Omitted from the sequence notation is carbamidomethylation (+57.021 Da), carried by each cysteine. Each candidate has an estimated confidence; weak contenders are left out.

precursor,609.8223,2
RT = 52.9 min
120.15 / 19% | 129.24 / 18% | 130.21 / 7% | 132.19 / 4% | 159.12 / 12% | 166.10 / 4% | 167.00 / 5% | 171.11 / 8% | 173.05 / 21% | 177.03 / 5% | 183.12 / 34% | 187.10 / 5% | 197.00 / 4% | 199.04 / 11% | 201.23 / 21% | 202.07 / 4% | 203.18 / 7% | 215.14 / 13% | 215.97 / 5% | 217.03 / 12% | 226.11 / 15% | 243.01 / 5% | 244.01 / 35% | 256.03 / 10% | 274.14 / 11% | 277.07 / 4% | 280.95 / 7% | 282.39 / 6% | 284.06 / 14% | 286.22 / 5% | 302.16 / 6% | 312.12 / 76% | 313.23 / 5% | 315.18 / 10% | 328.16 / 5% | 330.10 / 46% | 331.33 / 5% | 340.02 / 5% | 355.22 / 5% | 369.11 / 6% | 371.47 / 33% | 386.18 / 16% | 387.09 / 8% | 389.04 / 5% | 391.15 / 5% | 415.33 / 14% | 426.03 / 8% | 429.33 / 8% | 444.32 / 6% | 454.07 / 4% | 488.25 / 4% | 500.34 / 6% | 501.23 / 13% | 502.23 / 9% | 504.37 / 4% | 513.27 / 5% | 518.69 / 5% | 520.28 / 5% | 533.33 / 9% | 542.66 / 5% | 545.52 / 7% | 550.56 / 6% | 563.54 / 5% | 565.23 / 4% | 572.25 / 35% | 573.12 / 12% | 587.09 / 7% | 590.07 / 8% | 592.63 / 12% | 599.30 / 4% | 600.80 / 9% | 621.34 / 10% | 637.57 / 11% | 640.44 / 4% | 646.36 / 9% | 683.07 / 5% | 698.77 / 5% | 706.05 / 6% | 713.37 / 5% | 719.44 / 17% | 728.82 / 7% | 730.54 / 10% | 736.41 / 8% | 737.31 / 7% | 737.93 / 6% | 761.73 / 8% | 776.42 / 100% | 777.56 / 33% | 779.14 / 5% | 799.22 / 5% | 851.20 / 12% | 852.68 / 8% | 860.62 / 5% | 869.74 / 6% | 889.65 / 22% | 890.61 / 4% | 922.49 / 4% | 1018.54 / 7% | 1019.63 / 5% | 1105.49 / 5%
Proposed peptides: {"LSEIGFADAAPK": "99%"}
Modified residues: none; Elemental formula: C55H87N13O18; Protein: Valine--tRNA ligase (valS, A0AAX3WGP4); Residues: 807-818; Taxon: Methylorubrum extorquens; Observed mass: 1217.630 Da; Stretches of unproven order: P11-K12
Identified fragments: 244.01 y2 | 315.18 y3 | 386.18 y4 | 501.23 y5 | 572.25 y6 | 719.44 y7 | 776.42 y8 | 889.65 y9 | 1018.54 y10 | 1105.49 y11 | 201.23 b2 | 330.10 b3 | 500.34 b5 | 226.11 y2-18 | 183.12 b2-18 | 312.12 b3-18 | 173.05 a2 | 302.16 a3 | 415.33 a4 | 600.80 prec-18(2+) | 120.15 imm. F | 573.12 y6+i | 777.56 y8+i | 890.61 y9+i | 1019.63 y10+i

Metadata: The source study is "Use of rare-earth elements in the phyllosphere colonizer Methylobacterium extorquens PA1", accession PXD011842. The origin of the sample is Methylorubrum extorquens PA1. Sample details: strain: PA1; material: bacterial cells. Protein digestion was performed with trypsin. Peptides were fragmented with HCD and the spectra were recorded on Orbitrap Fusion. Fragments were measured at unit resolution, so match them within 0.5 m/z.